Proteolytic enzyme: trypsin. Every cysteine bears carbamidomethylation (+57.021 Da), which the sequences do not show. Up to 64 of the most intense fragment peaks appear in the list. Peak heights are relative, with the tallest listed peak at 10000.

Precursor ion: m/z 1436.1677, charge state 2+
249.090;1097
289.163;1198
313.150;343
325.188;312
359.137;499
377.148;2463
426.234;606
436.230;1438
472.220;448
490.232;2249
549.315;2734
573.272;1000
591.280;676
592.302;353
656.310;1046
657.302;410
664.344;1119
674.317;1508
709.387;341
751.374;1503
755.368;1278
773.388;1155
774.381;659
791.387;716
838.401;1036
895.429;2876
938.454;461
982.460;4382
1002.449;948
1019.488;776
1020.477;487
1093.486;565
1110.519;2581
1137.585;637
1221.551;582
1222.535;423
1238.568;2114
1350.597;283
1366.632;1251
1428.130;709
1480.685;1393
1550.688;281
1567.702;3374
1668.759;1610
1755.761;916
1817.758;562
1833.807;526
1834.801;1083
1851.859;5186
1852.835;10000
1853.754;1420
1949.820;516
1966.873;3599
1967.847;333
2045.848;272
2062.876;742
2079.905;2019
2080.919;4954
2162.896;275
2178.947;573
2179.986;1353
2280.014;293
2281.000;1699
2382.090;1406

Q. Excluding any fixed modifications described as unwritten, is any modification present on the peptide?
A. Yes. Modification list: oxidation on M1.

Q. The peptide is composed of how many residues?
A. 26 residues long.

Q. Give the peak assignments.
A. {"289.16": "y2 +NR", "436.23": "y3 +F", "549.32": "y4 +L", "664.34": "y5 +D", "751.37": "y6 +S", "838.40": "y7 +S", "895.43": "y8 +G", "982.46": "y9 +S", "1110.52": "y10 +Q", "1238.57": "y11 +Q", "1366.63": "y12 +Q", "1480.69": "y13 +N", "1567.70": "y14 +S", "1668.76": "y15 +T", "1755.76": "y16 +S", "1852.84": "y17 +P", "1966.87": "y18 +N", "2080.92": "y19 +N", "2179.99": "y20 +V", "2281.00": "y21 +T", "2382.09": "y22 +T", "249.09": "b2 +M[+15.9949]T", "377.15": "b3 +Q", "490.23": "b4 +L", "591.28": "b5 +T", "791.39": "b7 +TV", "1019.49": "b9 +NN", "1093.49": "y10-NH3", "1221.55": "y11-NH3", "1550.69": "y14-NH3", "1834.80": "y17-H2O", "1949.82": "y18-NH3", "313.15": "b3-CH4SO", "359.14": "b3-H2O", "426.23": "b4-CH4SO", "472.22": "b4-H2O", "573.27": "b5-H2O", "674.32": "b6-H2O", "773.39": "b7-H2O", "774.38": "b7-NH3", "1002.45": "b9-NH3"}

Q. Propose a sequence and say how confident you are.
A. M[+15.9949]TQLTTVNNPSTSNQQQSGSSDLFNR (prob. 99%)

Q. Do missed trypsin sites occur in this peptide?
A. It has none.